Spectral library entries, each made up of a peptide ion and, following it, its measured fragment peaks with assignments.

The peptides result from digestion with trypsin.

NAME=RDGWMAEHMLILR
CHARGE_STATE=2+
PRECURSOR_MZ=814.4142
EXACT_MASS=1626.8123
# m/e,INTENSITY,label
104.053,3,immonium M
110.071,6,immonium H
120.081,16,
129.102,15,
130.086,5,
136.075,15,
143.081,3,
143.117,6,
147.112,7,
157.107,5,y1-H2O
158.091,5,y1-NH3
159.091,4,immonium W
169.096,4,
171.112,4,
173.127,5,
175.110,3,
175.118,51,y1
183.149,4,
185.127,5,
185.164,6,
187.107,5,
187.143,3,
197.127,7,
201.123,6,
211.143,4,
212.102,4,
213.086,9,
213.159,5,
215.137,7,
218.095,3,
219.987,15,
219.999,8,
227.174,5,int. LI
228.133,6,
235.106,4,
246.155,7,
255.107,7,b2-NH3
272.134,100,b2
288.201,5,y2
303.175,4,
326.169,7,
357.174,4,
492.713,4,
543.732,4,
557.729,8,b9++
614.269,9,b10++
733.378,4,
782.465,9,y6
796.888,4,
805.407,8,parent-H2O++
805.898,29,parent-NH3++
846.349,6,b7
850.458,4,
932.478,6,
971.512,10,
972.517,11,
992.453,5,
1021.535,11,
1073.557,6,
1113.571,4,y9
1356.688,62,y11
1425.692,4,
1453.693,6,b12
1471.706,4,y12
Estimated confidence: 0.99

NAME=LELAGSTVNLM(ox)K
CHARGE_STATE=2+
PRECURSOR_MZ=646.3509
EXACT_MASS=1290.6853
# m/e,INTENSITY,label
102.055,5,immonium E
120.081,2,
129.102,6,y1-H2O
130.086,2,y1-NH3
136.075,2,
143.117,2,
147.112,5,y1
157.133,12,int. LA-CO
171.112,1,
173.128,5,int. TV-CO
175.119,3,
185.128,11,int. LA
197.128,5,
201.123,3,int. TV
215.138,60,a2
220.482,2,
225.122,2,b2-H2O
230.149,2,y2-CH4SO
242.149,3,int. LAG
243.133,100,b2
258.144,3,
268.165,2,
269.149,2,
276.136,2,y2-H2O
294.147,11,y2
296.159,2,int. ELA-H2O
314.169,4,int. ELA
343.233,2,y3-CH4SO
353.181,2,
356.217,18,b3
371.190,2,int. ELAG
398.202,1,
407.231,7,y3
427.254,2,b4
440.249,2,
457.276,6,y4-CH4SO
504.246,3,y4-NH3
521.273,15,y4
554.294,2,
556.344,3,y5-CH4SO
572.304,2,
620.341,7,y5
625.326,2,
643.338,3,
657.390,5,y6-CH4SO
721.390,9,y6
744.425,5,y7-CH4SO
756.424,2,
783.439,2,
784.427,2,
801.444,26,y8-CH4SO
808.423,8,y7
829.426,1,
847.431,2,y8-H2O
854.472,2,
855.464,1,
865.442,38,y8
872.481,22,y9-CH4SO
918.471,2,y9-H2O
936.479,29,y9
985.565,15,y10-CH4SO
1049.563,16,y10
1114.609,1,y11-CH4SO
1178.602,2,y11
Estimated confidence: 0.99